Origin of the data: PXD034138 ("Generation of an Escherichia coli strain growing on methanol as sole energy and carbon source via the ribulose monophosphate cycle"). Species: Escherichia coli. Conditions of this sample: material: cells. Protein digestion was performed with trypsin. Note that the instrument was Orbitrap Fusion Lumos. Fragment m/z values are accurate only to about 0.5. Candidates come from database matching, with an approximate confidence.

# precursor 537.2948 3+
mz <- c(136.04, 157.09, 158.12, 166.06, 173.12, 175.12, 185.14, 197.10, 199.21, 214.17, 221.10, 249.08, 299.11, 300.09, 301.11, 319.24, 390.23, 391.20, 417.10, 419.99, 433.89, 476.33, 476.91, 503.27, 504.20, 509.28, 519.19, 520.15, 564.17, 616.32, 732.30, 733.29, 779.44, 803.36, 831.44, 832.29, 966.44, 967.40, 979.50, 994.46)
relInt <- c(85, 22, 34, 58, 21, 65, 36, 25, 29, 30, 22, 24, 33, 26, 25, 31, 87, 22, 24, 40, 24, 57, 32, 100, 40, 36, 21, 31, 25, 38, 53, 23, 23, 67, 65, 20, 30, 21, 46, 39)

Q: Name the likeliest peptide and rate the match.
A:
1. LREEFGVYLIASGR [0.99]

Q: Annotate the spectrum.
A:
136.04,immonium Y
157.09,y1-H2O
158.12,y1-NH3
175.12,y1
214.17,y2-H2O
319.24,y3
390.23,y4
391.20,y4 13C
503.27,y5
504.20,y5 13C
616.32,y6
732.30,b6
733.29,b6 13C
779.44,y7
831.44,b7
832.29,b7 13C
994.46,b8

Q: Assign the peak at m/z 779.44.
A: That peak, m/z 779.44, is y7: the last 7 residues (YLIASGR), charge 1+.

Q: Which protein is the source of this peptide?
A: Aromatic-amino-acid aminotransferase (tyrB, P04693), residues 362 to 375.

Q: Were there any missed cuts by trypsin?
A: It contains 1, located after R2.